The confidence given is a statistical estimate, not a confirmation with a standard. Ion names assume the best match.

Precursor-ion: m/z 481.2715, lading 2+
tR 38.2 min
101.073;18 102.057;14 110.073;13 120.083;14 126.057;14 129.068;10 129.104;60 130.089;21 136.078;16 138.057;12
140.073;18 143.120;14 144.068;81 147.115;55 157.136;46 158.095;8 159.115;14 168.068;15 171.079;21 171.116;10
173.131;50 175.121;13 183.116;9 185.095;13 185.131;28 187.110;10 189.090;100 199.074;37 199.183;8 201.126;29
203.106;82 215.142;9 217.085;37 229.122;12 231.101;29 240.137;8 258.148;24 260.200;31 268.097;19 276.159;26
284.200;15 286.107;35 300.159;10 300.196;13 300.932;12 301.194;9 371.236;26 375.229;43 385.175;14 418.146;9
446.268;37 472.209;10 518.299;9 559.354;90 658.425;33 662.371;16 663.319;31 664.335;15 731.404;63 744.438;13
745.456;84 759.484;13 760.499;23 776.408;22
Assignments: 147.12 y1 | 276.16 y2 | 375.23 y3 | 446.27 y4 | 559.35 y5 | 658.43 y6 | 745.46 y7 | 217.09 b2 | 129.10 y1-H2O | 130.09 y1-NH3 | 258.15 y2-H2O | 199.07 b2-H2O | 286.11 b3-H2O | 385.18 b4-H2O | 189.09 a2 | 284.20 int VLA | 300.16 int AVE | 300.20 int SVL | 371.24 int SVLA | 102.06 Imm-E
Assignment: DTSVLAVEK
Estimated confidence: confident
Also possible: none found
Molecular formula: C41H72N10O16; Theoretical neutral mass: 960.5128 Da; Error: +16.3 ppm; Cleavages seen: 7 of 8; Measured neutral mass: 960.528 Da

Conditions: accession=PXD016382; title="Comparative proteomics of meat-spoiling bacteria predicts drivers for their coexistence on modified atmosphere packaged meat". Conditions of this sample: material: bacterial cells; medium: meat simulation medium; time: exponential growth phase. Protease for the digest: trypsin. Note that the data were acquired on Q Exactive HF-X with HCD fragmentation.